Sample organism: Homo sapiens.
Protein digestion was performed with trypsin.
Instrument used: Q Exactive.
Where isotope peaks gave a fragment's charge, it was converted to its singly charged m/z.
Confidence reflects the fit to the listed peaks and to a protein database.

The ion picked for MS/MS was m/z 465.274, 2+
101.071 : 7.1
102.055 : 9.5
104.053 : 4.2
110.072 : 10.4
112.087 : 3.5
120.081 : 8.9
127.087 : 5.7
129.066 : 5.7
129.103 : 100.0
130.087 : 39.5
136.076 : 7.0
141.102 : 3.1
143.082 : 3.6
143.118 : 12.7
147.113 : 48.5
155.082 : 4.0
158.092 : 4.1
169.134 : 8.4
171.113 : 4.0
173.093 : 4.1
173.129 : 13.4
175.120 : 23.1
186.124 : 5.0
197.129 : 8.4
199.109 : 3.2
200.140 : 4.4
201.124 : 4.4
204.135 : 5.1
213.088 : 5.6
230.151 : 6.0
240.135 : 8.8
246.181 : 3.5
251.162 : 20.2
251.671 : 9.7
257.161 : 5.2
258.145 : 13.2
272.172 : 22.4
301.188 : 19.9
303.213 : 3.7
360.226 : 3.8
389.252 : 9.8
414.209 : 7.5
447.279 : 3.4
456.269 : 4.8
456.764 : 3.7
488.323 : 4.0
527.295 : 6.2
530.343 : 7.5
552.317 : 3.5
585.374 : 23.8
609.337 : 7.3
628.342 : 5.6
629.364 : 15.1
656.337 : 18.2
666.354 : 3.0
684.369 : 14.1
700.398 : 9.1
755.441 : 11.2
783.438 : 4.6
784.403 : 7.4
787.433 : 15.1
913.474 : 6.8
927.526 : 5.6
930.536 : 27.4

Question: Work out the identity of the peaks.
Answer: y1+ +K 147.113 | y2+ +V 246.181 | y3+ +N 360.226 | y4+ +K 488.323 | y5+ +P 585.374 | b6+ 684.369 | b7+ +V 783.438 | y1-H2O+ 129.103 | y1-NH3+ 130.087 | b5-H2O+ 552.317 | b6-H2O+ 666.354 | a1+ 102.055 | a7+ 755.441 | parent-H2O++ 456.269 | parent-NH3++ 456.764

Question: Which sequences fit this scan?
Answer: ESKPKNVK
ID confidence: very strong